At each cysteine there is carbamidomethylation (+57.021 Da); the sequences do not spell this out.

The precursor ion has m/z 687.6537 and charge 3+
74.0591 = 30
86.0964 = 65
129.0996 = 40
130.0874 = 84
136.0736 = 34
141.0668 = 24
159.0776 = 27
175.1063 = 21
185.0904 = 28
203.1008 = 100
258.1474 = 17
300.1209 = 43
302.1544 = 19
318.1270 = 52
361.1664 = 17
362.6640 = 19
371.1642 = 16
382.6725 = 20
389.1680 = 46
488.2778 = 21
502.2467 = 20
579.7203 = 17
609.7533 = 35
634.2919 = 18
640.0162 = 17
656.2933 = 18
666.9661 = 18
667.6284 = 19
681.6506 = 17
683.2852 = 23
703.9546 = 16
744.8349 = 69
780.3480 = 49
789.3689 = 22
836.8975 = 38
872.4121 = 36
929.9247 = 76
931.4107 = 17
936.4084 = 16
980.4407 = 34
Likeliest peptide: TTDALASAIGEGYGEDGGNIK with a sodium ion in place of a proton (+21.982 Da); the site is not settled
Estimated confidence: fairly high, 90%
Protein match: ABC transporter substrate-binding protein (HFX_1687, I3R583); Residues: 269-289
Marked peaks:
74.0591 = 30 (y1²⁺)
86.0964 = 65 (L/I immonium)
129.0996 = 40 (y1-H2O)
130.0874 = 84 (y1-NH3)
136.0736 = 34 (Y immonium)
141.0668 = 24 (?)
159.0776 = 27 (?)
175.1063 = 21 (a2)
185.0904 = 28 (b2-H2O)
203.1008 = 100 (b2)
258.1474 = 17 (?)
300.1209 = 43 (b3-H2O)
302.1544 = 19 (y6²⁺)
318.1270 = 52 (b3)
361.1664 = 17 (a4)
362.6640 = 19 (?)
371.1642 = 16 (?)
382.6725 = 20 (?)
389.1680 = 46 (b4)
488.2778 = 21 (y5)
502.2467 = 20 (b5)
579.7203 = 17 (?)
609.7533 = 35 (?)
634.2919 = 18 (?)
640.0162 = 17 (?)
656.2933 = 18 (?)
666.9661 = 18 (?)
667.6284 = 19 (?)
681.6506 = 17 (parent-H2O³⁺)
683.2852 = 23 (?)
703.9546 = 16 (?)
744.8349 = 69 (y15²⁺)
780.3480 = 49 (y16²⁺)
789.3689 = 22 (y8)
836.8975 = 38 (y17²⁺)
872.4121 = 36 (y18²⁺)
929.9247 = 76 (y19²⁺)
931.4107 = 17 (?)
936.4084 = 16 (?)
980.4407 = 34 (y20²⁺)

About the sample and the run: The sample was taken from Haloferax mediterranei ATCC 33500. Sample details: strain: R-4 (ATCC 33500); material: membrane fraction (detergent micelles); genotype: wild type; treatment: anaerobic with 50 mM nitrate (denitrifying); time: 6 days anaerobic incubation; medium: 20% salt water with 0.5% yeast extract; extract: Triton X-100 solubilised membrane proteins; method: reversed-phase peptide LC, positive ESI QTOF, Auto MS/MS. Digestion was done with trypsin. Fragmented using CID.